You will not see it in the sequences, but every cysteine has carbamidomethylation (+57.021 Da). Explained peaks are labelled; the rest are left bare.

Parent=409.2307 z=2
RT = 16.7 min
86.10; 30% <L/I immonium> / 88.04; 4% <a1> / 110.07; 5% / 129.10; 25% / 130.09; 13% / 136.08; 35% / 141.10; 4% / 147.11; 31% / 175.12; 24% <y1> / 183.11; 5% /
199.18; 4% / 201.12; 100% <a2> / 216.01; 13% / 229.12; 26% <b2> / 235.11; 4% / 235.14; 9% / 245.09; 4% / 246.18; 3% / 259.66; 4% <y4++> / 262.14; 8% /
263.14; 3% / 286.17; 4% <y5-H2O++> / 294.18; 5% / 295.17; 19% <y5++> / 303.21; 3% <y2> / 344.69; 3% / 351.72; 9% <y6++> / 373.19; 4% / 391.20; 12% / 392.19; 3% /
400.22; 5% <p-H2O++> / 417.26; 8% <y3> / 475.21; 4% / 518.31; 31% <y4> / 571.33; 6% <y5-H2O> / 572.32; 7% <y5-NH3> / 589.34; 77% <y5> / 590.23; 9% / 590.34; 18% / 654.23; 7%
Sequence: DLATNKR, confident, 99%
Mods: none; Monoisotopic mass: 816.4454 Da; Error: +1.8 ppm; Protein's organism: Bombyx mori; Precursor neutral mass: 816.447 Da; Residues the ladder does not order: none

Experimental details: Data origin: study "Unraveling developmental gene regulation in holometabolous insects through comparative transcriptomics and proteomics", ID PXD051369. Sample: Bombyx mori. Experimental condition: material: whole animal; time: pupa, day 3 post-pupation; stage: pupa. Proteins were subjected to digestion with trypsin. Setup: Orbitrap Exploris 480, HCD.